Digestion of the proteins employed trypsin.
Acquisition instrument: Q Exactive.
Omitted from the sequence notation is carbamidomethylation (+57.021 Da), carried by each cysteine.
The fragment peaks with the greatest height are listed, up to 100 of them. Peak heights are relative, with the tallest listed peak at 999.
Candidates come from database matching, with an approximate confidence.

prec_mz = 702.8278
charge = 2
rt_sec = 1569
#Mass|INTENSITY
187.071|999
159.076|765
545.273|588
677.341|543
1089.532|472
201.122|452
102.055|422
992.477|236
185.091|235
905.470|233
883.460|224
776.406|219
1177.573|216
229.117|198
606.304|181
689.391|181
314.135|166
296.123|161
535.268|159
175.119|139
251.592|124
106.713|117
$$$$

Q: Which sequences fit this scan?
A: DAEPSEVAASTAEK (confidence 99%)

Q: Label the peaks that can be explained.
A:
- 535.27: y5
- 606.30: y6
- 677.34: y7
- 776.41: y8
- 992.48: y10
- 1089.53: y11
- 545.27: y11++
- 187.07: b2
- 159.08: a2
- 185.09: int PS
- 201.12: int EV-CO
- 229.12: int EV
- 296.12: int EPS-H2O
- 314.14: int EPS
- 102.06: Imm-E

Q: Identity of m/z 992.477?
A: Ion y10 is the peak at m/z 992.477: the last 10 residues (SEVAASTAEK), charge 1+.

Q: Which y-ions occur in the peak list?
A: y5, y6, y7, y8, y10 and y11.